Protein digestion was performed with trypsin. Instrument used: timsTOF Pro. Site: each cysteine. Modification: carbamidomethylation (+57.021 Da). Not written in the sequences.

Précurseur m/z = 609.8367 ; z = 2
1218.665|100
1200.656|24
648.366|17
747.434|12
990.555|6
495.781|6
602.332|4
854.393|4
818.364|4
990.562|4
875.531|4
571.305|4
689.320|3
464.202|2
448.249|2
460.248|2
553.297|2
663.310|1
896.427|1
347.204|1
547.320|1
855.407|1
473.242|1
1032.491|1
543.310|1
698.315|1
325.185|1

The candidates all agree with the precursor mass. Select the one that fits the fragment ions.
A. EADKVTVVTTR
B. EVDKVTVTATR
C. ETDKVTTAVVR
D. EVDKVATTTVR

EVDKVTVTATR, listed as B.

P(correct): 99%
Fragment assignments: y3+ at 347.204 | y4+ at 448.249 | y9++ at 495.781 | a5+ at 543.310 | y5+ at 547.320 | b5-H2O+ at 553.297 | b5+ at 571.305 | y6+ at 648.366 | y7+ at 747.434 | y8+ at 875.531 | y9+ at 990.555 | precursor+ at 1218.665